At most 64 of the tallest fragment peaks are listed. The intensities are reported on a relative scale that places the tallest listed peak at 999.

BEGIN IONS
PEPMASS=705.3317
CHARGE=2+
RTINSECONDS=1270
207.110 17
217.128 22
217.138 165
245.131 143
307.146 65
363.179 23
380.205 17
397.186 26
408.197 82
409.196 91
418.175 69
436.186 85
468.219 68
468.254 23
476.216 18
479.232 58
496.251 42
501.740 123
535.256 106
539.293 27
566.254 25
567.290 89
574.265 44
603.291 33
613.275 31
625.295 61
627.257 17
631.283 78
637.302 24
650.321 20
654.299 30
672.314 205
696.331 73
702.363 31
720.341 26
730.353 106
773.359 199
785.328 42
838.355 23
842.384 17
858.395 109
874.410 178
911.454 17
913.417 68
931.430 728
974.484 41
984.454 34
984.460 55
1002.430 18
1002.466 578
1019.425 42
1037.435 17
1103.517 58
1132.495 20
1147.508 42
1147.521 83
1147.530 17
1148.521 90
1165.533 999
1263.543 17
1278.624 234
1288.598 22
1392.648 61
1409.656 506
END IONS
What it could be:
  MLHAGTTYVEC(cam)K - confident, 98%
Modified residues: carbamidomethylation on C11 | Formula: C60H96N16O19S2 | Calculated mass: 1408.6479 Da | Precursor mass error: +0.7 ppm | Cleavages seen: 6 of 11 | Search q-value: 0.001 | Precursor neutral mass: 1408.649 Da
What each peak is: 307.146 [y2] | 436.186 [y3] | 535.256 [y4] | 1165.533 [y10] | 1278.624 [y11] | 245.131 [b2] | 974.484 [b9] | 1103.517 [b10] | 1263.543 [b11] | 418.175 [y3-H2O] | 1147.521 [y10-H2O] | 1148.521 [y10-NH3] | 574.265 [y10-H2O²⁺] | 217.138 [a2] | 696.331 [p-H2O²⁺] | 1409.656 [p]

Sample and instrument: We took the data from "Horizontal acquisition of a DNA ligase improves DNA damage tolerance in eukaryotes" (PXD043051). The origin of the sample is Adineta vaga. The sample: material: whole animal soluble protein extract. Enzymatic digestion was performed using trypsin. Acquisition instrument: timsTOF Pro.